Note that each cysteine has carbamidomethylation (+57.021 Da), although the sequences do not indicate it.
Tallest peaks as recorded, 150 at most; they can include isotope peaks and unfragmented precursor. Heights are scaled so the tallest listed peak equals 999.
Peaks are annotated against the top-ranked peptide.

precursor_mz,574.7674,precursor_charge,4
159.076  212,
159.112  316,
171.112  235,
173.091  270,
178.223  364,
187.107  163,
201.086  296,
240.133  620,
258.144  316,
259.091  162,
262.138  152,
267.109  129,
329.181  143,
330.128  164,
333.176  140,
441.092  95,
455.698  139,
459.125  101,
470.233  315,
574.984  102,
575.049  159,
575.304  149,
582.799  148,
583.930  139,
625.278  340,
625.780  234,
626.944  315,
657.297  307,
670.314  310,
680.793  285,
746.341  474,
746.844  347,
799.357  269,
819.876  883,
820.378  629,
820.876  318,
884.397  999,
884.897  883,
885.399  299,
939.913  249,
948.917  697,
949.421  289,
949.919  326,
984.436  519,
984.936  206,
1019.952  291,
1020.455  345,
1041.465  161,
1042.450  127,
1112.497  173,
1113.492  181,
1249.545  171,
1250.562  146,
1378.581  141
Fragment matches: 262.138 -> y2, 333.176 -> y3, 470.233 -> y4, 670.314 -> y6, 799.357 -> y7, 1041.465 -> y9, 1112.497 -> y10, 1249.545 -> y11, 625.278 -> y11++, 1378.581 -> y12, 746.341 -> y13++, 819.876 -> y14++, 884.397 -> y15++, 948.917 -> y16++, 984.436 -> y17++, 1019.952 -> y18++, 159.076 -> b2, 258.144 -> b3, 329.181 -> b4, 455.698 -> y8-NH3++, 680.793 -> y12-H2O++, 939.913 -> y16-H2O++, 240.133 -> b3-H2O, 159.112 -> int(SV-CO), 171.112 -> int(VA), 173.091 -> int(AE-CO), 187.107 -> int(SV), 201.086 -> int(AE), 259.091 -> int(EE), 267.109 -> int(EH), 330.128 -> int(AEE), 625.780 -> y11++ iso1, 746.844 -> y13++ iso1, 820.378 -> y14++ iso1, 820.876 -> y14++ iso2, 884.897 -> y15++ iso1, 885.399 -> y15++ iso2, 949.421 -> y16++ iso1, 949.919 -> y16++ iso2, 984.936 -> y17++ iso1, 1020.455 -> y18++ iso1, 1113.492 -> y10 iso1
Sequence: ASVAAEEFLEHANQEAEHADK (confidence 0.99)
Modifications: none
Molecular formula: C97H146N28O37
Monoisotopic mass: 2295.0404 Da
Explained intensity: 87%
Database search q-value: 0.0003

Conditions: Digestion: trypsin. Measured on Orbitrap Fusion Lumos (HCD).